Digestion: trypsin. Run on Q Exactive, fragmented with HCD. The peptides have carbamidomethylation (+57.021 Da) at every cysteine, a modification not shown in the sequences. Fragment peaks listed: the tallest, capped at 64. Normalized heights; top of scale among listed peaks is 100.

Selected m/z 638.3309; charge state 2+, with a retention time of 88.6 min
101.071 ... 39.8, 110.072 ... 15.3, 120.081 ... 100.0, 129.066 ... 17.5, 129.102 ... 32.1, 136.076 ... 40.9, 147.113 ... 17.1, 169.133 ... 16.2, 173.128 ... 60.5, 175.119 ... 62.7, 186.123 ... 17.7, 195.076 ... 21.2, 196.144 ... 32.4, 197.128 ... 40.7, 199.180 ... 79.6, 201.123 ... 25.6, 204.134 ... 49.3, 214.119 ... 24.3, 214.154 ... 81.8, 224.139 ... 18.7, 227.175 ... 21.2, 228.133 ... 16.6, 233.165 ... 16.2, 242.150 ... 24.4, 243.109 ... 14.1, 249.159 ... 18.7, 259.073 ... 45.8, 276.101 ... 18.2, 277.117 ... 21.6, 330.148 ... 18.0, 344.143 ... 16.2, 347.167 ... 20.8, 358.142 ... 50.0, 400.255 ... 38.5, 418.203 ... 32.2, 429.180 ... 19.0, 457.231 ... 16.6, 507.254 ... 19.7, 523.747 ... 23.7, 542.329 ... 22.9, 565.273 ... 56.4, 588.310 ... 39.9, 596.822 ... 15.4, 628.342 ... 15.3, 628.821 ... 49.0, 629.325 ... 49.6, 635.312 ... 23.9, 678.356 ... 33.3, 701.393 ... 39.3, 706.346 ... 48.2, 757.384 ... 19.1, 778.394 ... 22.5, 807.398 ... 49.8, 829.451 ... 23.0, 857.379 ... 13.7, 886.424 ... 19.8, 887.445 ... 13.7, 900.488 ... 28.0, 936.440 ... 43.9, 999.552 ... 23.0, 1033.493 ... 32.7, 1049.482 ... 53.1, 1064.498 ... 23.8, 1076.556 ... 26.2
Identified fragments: {"y_1": 175.119, "y_5": 507.254, "y_6": 635.312, "y_7": 706.346, "y_10": 1049.482, "b_2": 227.175, "b_4": 457.231, "a_2": 199.180, "p-H2O++": 629.325, "Imm-Q": 101.071}
Likeliest peptide: LIDDLAQSSSAR - 95%
Monoisotopic mass: 1274.6466 Da | Mass error: +0.5 ppm | Intensity explained: 20% | Cleavages seen: 6 of 11 | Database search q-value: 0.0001 | Residues whose order the peaks leave open: S8-A11
Likely interfering peptide: QM[+15.9949]VAQLGENIR (2+, m/z 637.83): b_2 276.101, y_5 588.310, y_6 701.393, y_7 829.451, y_8 900.488, y_9 999.552